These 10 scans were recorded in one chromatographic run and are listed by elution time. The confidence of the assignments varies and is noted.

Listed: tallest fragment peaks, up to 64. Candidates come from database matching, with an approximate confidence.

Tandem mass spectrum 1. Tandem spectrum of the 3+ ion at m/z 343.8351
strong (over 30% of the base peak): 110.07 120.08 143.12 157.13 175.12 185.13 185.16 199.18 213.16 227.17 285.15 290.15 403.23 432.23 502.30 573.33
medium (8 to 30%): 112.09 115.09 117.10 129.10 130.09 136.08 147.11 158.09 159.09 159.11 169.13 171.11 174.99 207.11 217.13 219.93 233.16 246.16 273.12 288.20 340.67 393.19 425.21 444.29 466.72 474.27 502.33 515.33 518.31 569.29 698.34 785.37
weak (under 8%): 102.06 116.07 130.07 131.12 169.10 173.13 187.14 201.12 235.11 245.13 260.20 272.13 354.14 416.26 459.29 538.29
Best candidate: PFSEHWAR
Posterior probability: 99%
PTMs: none | Mass error: +0.6 ppm | Bond coverage: 7 of 7 | Observed mass: 1028.483 Da
Peaks accounted for:
  120.08 immonium F
  175.12 y1
  110.07 immonium H
  432.23 y3
  285.15 y4++
  569.29 y4
  246.16 y2
  785.37 y6
  217.13 a2
  393.19 y6++
  159.09 immonium W
  158.09 y1-NH3
  466.72 y7++
  340.67 y5-H2O++
  698.34 y5
  112.09 immonium R-NH3
  354.14 internal SEH
  102.06 immonium E
  245.13 b2

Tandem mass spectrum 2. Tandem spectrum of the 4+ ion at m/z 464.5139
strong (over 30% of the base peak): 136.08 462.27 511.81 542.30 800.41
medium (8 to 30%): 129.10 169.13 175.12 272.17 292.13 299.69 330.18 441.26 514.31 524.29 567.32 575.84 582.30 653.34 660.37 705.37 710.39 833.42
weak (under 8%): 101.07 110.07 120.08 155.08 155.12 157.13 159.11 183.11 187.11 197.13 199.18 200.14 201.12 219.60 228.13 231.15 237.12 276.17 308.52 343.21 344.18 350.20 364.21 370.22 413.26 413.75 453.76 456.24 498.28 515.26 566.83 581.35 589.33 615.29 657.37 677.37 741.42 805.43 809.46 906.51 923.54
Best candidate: none found
Observed mass: 1854.026 Da

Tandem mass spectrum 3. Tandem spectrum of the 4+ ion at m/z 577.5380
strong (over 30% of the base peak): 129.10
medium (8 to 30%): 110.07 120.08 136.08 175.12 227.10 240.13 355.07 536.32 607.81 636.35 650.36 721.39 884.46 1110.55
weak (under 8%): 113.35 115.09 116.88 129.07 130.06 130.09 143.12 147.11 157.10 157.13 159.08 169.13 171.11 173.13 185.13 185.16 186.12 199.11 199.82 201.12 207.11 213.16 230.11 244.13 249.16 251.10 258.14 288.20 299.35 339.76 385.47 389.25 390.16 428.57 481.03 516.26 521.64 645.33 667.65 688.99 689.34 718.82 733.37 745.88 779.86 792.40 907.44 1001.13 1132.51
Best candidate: LKDAM(ox)EHPEKPEYANFTIR isolated at M+2
Posterior probability: 70%
Runners-up: LKDAMEHP(ox)EKPEYANFTIR isolated at M+2 (confidence 20%)
The fragments leave the site open.
Observed mass: 2306.123 Da (M+2 peak)
Peaks accounted for (first sequence):
  136.08 immonium Y
  175.12 y1
  1110.55 y9
  110.07 immonium H
  650.36 y5
  120.08 immonium F
  721.39 y6
  536.32 y4
  884.46 y7
  389.25 y3
  288.20 y2
  792.40 y13-H2O++
  390.16 internal PEY
  186.12 y3-H2O++

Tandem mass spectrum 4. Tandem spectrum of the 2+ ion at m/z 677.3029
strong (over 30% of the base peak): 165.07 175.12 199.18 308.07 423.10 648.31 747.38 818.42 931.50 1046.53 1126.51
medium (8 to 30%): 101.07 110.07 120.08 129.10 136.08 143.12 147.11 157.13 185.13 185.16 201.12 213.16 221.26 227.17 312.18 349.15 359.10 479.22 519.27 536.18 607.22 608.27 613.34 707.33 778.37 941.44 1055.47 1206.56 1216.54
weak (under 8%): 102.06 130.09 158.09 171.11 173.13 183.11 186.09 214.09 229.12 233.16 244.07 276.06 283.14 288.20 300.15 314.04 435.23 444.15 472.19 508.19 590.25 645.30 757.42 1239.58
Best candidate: not identified
Observed mass: 1352.591 Da

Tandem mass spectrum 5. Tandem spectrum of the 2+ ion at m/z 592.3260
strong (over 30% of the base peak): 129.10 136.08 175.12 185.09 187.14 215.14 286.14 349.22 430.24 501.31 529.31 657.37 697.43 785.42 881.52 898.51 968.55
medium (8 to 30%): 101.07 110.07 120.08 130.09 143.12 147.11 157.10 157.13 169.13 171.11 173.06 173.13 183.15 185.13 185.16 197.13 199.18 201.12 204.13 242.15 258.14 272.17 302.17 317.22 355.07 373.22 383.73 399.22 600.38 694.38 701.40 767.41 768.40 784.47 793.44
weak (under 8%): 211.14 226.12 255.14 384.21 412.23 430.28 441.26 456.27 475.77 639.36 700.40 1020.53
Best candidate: none found
Observed mass: 1182.637 Da

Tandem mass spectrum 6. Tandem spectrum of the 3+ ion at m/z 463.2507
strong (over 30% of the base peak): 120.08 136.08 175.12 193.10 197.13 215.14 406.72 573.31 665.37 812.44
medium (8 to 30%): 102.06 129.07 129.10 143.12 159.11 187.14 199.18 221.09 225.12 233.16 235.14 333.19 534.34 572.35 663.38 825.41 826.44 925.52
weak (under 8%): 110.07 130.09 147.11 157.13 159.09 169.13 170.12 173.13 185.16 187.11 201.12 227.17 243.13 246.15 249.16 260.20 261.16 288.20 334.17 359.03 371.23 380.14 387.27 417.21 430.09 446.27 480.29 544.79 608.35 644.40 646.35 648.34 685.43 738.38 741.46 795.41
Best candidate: EIGYLFGQYK(me)R
Posterior probability: 90%
PTMs: methylation on K10 | Mass error: +0.5 ppm | Bond coverage: 8 of 10 | Observed mass: 1386.730 Da
Peaks accounted for:
  136.08 immonium Y
  406.72 y6++
  215.14 a2
  665.37 y5
  812.44 y6
  193.10 internal GY-CO
  120.08 immonium F
  175.12 y1
  573.31 y9++
  221.09 internal GY
  333.19 y5++
  233.16 internal LF-CO
  925.52 y7
  225.12 b2-H2O
  102.06 a1
  480.29 y3
  334.17 internal IGY
  544.79 y8++
  261.16 internal LF
  608.35 y4
  648.34 y5-NH3
  243.13 b2
  795.41 y6-NH3

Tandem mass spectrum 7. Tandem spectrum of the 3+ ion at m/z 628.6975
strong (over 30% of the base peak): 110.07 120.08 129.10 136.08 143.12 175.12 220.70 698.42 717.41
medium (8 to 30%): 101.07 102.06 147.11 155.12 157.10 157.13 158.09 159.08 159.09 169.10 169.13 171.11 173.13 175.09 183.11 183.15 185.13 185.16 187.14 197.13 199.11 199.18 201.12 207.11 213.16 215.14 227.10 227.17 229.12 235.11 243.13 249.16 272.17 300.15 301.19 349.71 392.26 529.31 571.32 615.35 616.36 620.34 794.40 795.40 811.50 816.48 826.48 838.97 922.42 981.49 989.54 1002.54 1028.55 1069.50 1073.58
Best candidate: LAK(me)GVNTLADAVTTTLGPK
Posterior probability: 80%
Observed mass: 1883.071 Da
Peaks accounted for:
  717.41 y7
  129.10 y1-H2O
  698.42 b7
  147.11 y1
  816.48 y8
  1002.54 y10
  616.36 y6
  301.19 y3
  1073.58 y11
  300.15 internal LAD
  157.13 a2
  185.13 b2
  249.16 y5-H2O++
  349.71 b7++
  811.50 b8
  155.12 b3-H2O++

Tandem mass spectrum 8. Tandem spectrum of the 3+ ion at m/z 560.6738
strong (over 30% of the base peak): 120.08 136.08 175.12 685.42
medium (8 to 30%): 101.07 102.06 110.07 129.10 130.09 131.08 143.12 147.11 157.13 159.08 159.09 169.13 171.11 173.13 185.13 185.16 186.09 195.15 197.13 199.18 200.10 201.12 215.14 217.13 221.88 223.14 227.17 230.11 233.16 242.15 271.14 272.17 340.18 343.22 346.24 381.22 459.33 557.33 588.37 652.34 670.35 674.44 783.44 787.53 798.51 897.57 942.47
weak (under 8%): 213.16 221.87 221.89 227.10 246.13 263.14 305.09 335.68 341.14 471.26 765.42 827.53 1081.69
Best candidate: TGAAQAVALVIPELK(me)GK
Posterior probability: 85%
PTMs: methylation on K15 | Mass error: +0.8 ppm | Bond coverage: 11 of 16 | Observed mass: 1679.000 Da
Peaks accounted for:
  685.42 y6
  159.08 b2
  798.51 y7
  783.44 b9
  129.10 y1-H2O
  343.22 y6++
  230.11 b3
  147.11 y1
  670.35 b8
  459.33 y4
  242.15 internal AVA
  897.57 y8
  130.09 y1-NH3
  588.37 y5
  131.08 a2
  271.14 internal AAQ
  200.10 internal GAA
  340.18 internal IPE
  652.34 b8-H2O
  346.24 y3
  101.07 immonium Q
  102.06 immonium E
  765.42 b9-H2O
  1081.69 y10

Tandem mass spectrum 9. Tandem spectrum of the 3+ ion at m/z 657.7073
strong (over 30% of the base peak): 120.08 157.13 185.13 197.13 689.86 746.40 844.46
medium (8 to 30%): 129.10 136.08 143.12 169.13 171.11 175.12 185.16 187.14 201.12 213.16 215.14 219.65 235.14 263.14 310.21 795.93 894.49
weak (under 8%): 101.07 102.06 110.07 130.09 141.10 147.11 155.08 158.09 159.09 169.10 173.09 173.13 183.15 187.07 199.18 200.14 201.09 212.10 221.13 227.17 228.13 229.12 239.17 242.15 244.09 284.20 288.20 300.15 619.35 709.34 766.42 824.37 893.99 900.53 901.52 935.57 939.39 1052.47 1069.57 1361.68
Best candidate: AIVPVLPTRED(me)FPYAIR
Posterior probability: 35%
Runners-up: AIVPVLPTR(me)EDFPYAIR (confidence 15%); ALVPVLPTR(me)EDFPYAIR (confidence 15%); AIVPVLPTRE(me)DFPYAIR (confidence 15%)
Observed mass: 1970.100 Da
Peaks accounted for (first sequence):
  844.46 y14++
  185.13 b2
  120.08 immonium F
  746.40 y12++
  157.13 a2
  197.13 internal VP
  689.86 y11++
  169.13 internal VP-CO
  136.08 immonium Y
  175.12 y1
  795.93 y13++
  185.16 internal IV-CO
  213.16 internal IV
  310.21 internal IVP
  894.49 y15++ 13C
  284.20 b3
  619.35 y5
  288.20 y2
  893.99 y15++
  766.42 y6
  102.06 immonium E
  1361.68 y11-NH3
  158.09 y1-NH3

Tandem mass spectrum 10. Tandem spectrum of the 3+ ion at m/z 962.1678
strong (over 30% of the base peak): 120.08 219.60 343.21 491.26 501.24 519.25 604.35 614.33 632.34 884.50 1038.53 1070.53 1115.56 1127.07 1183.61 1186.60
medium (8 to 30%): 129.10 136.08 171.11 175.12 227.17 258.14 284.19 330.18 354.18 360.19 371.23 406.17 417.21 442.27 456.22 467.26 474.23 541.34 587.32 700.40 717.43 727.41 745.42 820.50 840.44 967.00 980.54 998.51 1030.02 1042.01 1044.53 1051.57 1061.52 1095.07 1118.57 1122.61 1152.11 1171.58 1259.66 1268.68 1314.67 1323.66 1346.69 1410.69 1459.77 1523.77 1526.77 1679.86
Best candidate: GGFSGLLLGSVSQ(deam)GVLSHASC(cam)PVMVVPAR isolated at M+1
Posterior probability: 75%
Runners-up: GGFSGLLLGSVSQGVLSHASC(cam)PVMVVPAR isolated at M+2 (confidence 15%)
The 1 Da shift has two readings: isotope or deamidation.
Observed mass: 2883.482 Da (M+1 peak)
Peaks accounted for (first sequence):
  343.21 y3
  120.08 immonium F
  519.25 b6
  491.26 a6
  632.34 b7
  501.24 b6-H2O
  1115.56 y10
  1186.60 y11
  604.35 a7
  614.33 b7-H2O
  284.19 internal GLL
  1410.69 y13
  175.12 y1
  1259.66 y25-NH3++
  1323.66 y12
  1523.77 y14
  406.17 b5
  442.27 y4
  258.14 internal SGL
  717.43 a8
  1061.52 y21-NH3++
  745.42 b8
  371.23 internal SGLL
  840.44 y16++
  727.41 b8-H2O
  541.34 y5
  1679.86 y16

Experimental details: Calculus prewashed and demineralised in EDTA or HCl; pellet extracted with GuHCl; soluble/insoluble fractions processed by 3 kDa ultrafiltration, acetone precipitation or SP3 beads; reduced, alkylated, trypsin digested, C18 zip-tip desalted; LC-MS/MS on Orbitrap Elite or Q Exactive. Sample details: organism: Homo sapiens; material: ancient dental calculus; protein fraction: insoluble (GuHCl). The digesting enzyme was trypsin.